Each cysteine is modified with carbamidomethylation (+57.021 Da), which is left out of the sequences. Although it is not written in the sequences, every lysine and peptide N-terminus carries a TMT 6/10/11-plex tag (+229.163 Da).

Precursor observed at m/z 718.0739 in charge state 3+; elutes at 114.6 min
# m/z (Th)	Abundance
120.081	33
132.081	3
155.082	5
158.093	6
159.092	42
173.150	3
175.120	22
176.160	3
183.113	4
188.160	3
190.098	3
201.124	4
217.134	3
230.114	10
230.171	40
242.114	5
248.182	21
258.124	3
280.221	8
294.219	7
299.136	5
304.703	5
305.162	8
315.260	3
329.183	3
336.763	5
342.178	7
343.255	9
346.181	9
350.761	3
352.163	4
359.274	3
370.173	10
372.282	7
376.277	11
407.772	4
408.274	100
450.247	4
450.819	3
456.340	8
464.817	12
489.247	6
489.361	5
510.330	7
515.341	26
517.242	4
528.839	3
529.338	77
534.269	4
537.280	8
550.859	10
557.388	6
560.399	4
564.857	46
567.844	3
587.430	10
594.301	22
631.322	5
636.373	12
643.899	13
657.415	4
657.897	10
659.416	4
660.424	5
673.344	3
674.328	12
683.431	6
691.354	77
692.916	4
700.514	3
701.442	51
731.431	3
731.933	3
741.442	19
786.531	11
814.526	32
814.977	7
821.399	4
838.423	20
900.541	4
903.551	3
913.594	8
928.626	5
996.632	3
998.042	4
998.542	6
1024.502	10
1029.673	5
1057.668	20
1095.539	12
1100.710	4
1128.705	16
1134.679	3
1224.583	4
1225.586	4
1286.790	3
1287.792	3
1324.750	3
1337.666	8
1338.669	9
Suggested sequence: KLDLEAWFPGSGAFR 99%
Cleavages seen: 12 of 14
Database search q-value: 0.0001
Organism: Mus musculus
Matched peaks: 408.274 -> b3^2, 691.354 -> y7, 529.338 -> b5^2, 564.857 -> b6^2, 159.092 -> immonium W, 230.171 -> whole tag, 120.081 -> immonium F, 175.120 -> y1, 594.301 -> y6, 1057.668 -> b5, 838.423 -> y8, 1128.705 -> b6, 674.328 -> y7-17, 464.817 -> b4^2, 1095.539 -> y10, 370.173 -> internal PGSGA, 587.430 -> b1, 657.897 -> b7^2, 1024.502 -> y9, 1338.669 -> y12 iso1, 346.181 -> y7^2, 305.162 -> y2-17, 1337.666 -> y12, 537.280 -> y5, 294.219 -> b1^2, 158.093 -> y1-17, 299.136 -> internal PGSG, 1029.673 -> a5, 928.626 -> b4, 155.082 -> internal PG, 242.114 -> internal PGS, 1100.710 -> a6, 821.399 -> y8-17, 517.242 -> internal PGSGAF, 450.247 -> y4, 1225.586 -> y11 iso1, 1224.583 -> y11, 731.933 -> b8^2 iso1, 350.761 -> b2^2, 673.344 -> y7-18, 700.514 -> b2, 258.124 -> internal AW, 731.431 -> b8^2

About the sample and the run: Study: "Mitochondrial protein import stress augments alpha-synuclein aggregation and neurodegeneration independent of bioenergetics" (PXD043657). This sample is of Mus musculus origin. Recorded for this sample: material: spinal cord, Triton X-100 insoluble fraction; extract: 0.5% Triton X-100 insoluble fraction. The proteins underwent trypsin digestion. The instrument used was Orbitrap Fusion Lumos.